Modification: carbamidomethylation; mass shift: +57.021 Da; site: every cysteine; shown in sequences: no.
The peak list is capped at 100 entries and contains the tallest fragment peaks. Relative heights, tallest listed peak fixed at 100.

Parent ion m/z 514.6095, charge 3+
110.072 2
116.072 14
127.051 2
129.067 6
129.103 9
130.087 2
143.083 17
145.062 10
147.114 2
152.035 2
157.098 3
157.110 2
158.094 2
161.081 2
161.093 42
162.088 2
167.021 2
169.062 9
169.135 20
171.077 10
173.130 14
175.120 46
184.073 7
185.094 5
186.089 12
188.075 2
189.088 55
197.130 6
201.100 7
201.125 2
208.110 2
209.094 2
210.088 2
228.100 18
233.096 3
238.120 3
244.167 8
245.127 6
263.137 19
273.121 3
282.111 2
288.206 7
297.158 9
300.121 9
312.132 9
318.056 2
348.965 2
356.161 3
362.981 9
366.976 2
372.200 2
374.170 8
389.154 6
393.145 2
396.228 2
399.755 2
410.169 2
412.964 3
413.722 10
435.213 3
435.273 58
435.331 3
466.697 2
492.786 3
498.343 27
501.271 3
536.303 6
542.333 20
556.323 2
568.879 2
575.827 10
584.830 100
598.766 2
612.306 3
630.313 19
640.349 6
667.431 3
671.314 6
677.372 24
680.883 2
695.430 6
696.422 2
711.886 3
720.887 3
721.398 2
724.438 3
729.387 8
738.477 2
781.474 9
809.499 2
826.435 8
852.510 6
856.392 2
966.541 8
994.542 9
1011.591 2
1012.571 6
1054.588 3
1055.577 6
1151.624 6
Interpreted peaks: internal SG-H2O = 127.051 | internal AG = 129.067 | internal SG = 145.062 | internal PS-CO = 157.098 | y1-H2O+ = 157.110 | y1-NH3+ = 158.094 | a2+ = 161.093 | b2-H2O+ = 171.077 | y1+ = 175.120 | internal PS = 185.094 | internal GQ = 186.089 | b2+ = 189.088 | b3-H2O+ = 228.100 | internal SGQ = 273.121 | internal PSD-H2O = 282.111 | y2+ = 288.206 | internal PSD = 300.121 | b4-H2O+ = 356.161 | internal AGSR = 372.200 | b4+ = 374.170 | y7++ = 399.755 | y8++ = 435.273 | y9++ = 492.786 | y4+ = 498.343 | y10++ = 536.303 | y11-H2O++ = 575.827 | y11++ = 584.830 | y12-NH3++ = 640.349 | y13++ = 677.372 | y14-H2O++ = 711.886 | y14++ = 720.887 | y7-NH3+ = 781.474 | y8-NH3+ = 852.510 | y11-NH3+ = 1151.624
Ranking: {"TSGQPSDAGSRPLLR": 0.99}
Modified residues: none
Formula: C63H108N22O23
Monoisotopic mass: 1540.7958 Da
Precursor mass error: +7.1 ppm

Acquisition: Origin (species): Homo sapiens. Enzymatic digestion was performed using trypsin. Fragmented by HCD.